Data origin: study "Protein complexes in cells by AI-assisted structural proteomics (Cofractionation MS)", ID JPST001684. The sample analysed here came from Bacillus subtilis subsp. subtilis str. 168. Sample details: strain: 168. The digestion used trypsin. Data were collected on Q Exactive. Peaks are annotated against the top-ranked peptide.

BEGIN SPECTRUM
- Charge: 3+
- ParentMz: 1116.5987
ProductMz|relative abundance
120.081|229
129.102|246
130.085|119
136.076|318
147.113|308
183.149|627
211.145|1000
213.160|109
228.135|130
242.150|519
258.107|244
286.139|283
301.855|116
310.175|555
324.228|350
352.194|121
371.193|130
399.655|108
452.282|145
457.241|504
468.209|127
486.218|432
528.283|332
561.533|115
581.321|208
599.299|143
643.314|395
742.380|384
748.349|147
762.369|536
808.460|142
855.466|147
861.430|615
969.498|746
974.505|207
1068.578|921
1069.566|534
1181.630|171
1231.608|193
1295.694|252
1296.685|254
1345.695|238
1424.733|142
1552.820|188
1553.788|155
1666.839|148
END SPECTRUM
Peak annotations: 147.113 y1 +K | 310.175 y2 +Y | 457.241 y3 +F | 528.283 y4 +A | 643.314 y5 +D | 742.380 y6 +V | 855.466 y7 +I | 969.498 y8 +N | 1068.578 y9 +V | 1295.694 y11 +NI | 1424.733 y12 +E | 1552.820 y13 +Q | 286.139 b3 +LGD | 486.218 b5 +AE | 599.299 b6 +L | 762.369 b7 +Y | 861.430 b8 +V | 974.505 b9 +L | 1231.608 b11 +EQ | 129.102 y1-H2O | 130.085 y1-NH3 | 468.209 b5-H2O | 183.149 int. PL-CO | 211.145 int. PL | 213.160 int. VL | 228.135 int. NI | 242.150 int. QL | 258.107 int. EQ | 324.228 int. PLI | 371.193 int. LEQ | 452.282 int. LQPL | 120.081 immonium F | 136.076 immonium Y
Best candidate: LGDAELYVLEQLQPLIQENIVNIVDAFYK
Certainty: very strong
Modifications: none | Molecular formula: C155H243N35O47 | Calculated monoisotopic mass: 3346.7701 Da | Precursor mass error: +1.3 ppm | Bond coverage: 19 of 28 | From protein: Heme-based aerotactic transducer HemAT (hemAT, O07621) | Taxon: Bacillus subtilis